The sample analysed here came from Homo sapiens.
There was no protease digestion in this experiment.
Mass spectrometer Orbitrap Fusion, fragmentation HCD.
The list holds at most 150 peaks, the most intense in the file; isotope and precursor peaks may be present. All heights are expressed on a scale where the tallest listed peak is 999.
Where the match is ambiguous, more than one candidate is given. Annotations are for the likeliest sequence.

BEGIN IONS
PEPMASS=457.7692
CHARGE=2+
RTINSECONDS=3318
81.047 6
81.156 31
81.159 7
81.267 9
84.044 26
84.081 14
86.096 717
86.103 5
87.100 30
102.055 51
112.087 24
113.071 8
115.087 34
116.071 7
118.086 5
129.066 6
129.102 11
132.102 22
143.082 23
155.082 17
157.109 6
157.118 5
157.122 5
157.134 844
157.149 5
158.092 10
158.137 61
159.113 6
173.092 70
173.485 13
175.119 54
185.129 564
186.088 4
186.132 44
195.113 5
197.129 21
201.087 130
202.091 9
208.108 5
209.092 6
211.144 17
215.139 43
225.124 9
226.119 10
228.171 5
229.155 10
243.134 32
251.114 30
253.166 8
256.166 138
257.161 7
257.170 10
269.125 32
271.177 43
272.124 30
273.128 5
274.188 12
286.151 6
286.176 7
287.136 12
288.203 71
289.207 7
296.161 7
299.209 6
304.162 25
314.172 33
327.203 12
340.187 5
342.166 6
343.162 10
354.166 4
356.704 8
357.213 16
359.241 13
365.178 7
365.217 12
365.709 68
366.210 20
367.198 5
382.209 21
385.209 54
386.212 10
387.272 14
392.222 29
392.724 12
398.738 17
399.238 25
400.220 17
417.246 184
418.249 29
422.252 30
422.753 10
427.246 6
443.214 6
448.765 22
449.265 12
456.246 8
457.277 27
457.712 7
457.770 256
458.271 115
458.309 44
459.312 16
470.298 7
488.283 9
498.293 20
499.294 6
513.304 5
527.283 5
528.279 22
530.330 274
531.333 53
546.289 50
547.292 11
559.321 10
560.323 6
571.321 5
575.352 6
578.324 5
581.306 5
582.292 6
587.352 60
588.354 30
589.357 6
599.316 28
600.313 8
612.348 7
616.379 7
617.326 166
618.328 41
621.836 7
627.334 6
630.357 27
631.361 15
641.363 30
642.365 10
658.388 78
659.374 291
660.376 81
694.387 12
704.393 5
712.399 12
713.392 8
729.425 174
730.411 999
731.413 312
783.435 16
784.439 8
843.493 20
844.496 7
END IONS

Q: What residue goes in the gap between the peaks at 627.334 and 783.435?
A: Between the peaks lies a gap of 156.101, matching arginine (R), for which the residue mass is 156.101.

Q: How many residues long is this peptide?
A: 8 residues in total.

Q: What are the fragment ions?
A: 132.10 [y1 +I] | 288.20 [y2 +R] | 417.25 [y3 +E] | 530.33 [y4 +I] | 659.37 [y5 +E] | 730.41 [y6 +A] | 365.71 [y6++] | 843.49 [y7 +L] | 422.25 [y7++] | 185.13 [b2 +AL] | 256.17 [b3 +A] | 385.21 [b4 +E] | 498.29 [b5 +I] | 627.33 [b6 +E] | 783.44 [b7 +R] | 392.22 [b7++] | 271.18 [y2-NH3] | 399.24 [y3-H2O] | 400.22 [y3-NH3] | 513.30 [y4-NH3] | 641.36 [y5-H2O] | 712.40 [y6-H2O] | 356.70 [y6-H2O++] | 367.20 [b4-H2O] | 157.13 [a2] | 228.17 [a3] | 357.21 [a4] | 470.30 [a5] | 448.77 [p-H2O++] | 457.77 [p++] | 173.09 [internal AE-CO] | 201.09 [internal AE] | 215.14 [internal EI-CO] | 225.12 [internal EI-H2O] | 243.13 [internal EI] | 286.15 [internal ER] | 296.16 [internal LAE-H2O] | 314.17 [internal LAE] | 443.21 [internal AEIE] | 528.28 [internal EIER] | 84.04 [immonium E-H2O] | 86.10 [immonium L/I] | 102.06 [immonium E] | 112.09 [immonium R-NH3] | 87.10 [immonium L/I 13C] | 158.14 [a2 13C] | 186.13 [b2 13C] | 202.09 [internal AE 13C] | 257.17 [b3 13C] | 289.21 [y2 13C] | 366.21 [y6++ 13C] | 386.21 [b4 13C] | 392.72 [b7++ 13C] | 418.25 [y3 13C] | 422.75 [y7++ 13C] | 449.27 [p-H2O++ 13C] | 458.27 [p++ 13C] | 499.29 [b5 13C] | 531.33 [y4 13C] | 642.37 [y5-H2O 13C] | 660.38 [y5 13C] | 731.41 [y6 13C] | 784.44 [b7 13C] | 844.50 [y7 13C]

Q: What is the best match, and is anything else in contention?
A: ALAEIERI, probability 99%

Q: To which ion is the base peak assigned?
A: At m/z 730.411: y6, corresponding to the last 6 residues (AEIERI), charge 1+.